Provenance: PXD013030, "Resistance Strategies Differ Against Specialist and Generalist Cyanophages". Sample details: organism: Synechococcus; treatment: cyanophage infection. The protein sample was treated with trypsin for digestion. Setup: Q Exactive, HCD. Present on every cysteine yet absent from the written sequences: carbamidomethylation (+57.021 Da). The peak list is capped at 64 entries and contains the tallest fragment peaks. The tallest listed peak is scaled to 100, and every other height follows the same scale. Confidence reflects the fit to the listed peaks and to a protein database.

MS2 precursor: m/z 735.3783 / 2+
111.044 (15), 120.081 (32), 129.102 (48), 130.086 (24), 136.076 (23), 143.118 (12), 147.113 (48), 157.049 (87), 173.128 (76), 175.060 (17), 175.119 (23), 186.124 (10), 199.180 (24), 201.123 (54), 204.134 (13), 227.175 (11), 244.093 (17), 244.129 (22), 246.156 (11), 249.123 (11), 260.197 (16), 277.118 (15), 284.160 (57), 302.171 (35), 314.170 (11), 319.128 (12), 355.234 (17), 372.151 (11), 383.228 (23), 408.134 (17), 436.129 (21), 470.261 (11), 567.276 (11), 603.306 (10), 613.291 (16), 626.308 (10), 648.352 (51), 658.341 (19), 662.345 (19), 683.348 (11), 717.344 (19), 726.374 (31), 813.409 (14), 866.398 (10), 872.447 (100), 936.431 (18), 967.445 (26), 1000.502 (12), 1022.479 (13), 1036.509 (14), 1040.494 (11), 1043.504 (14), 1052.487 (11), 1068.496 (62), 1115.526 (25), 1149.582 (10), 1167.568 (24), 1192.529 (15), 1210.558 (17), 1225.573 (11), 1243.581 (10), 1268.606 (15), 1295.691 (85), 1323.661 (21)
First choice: LLQDQPATDLEAR - high, 90%
Bonds covered: 7 of 12 | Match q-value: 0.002 | Neutral mass: 1468.742 Da
Peak identities:
y(1): 175.119
y(2): 246.156
y(5): 603.306
y(8): 872.447
y(9): 1000.502
y(10): 1115.526
y(11): 1243.581
b(2): 227.175
b(3): 355.234
b(4): 470.261
y(11)-H2O: 1225.573
y(11)-H2O++: 613.291
a(2): 199.180
p-H2O++: 726.374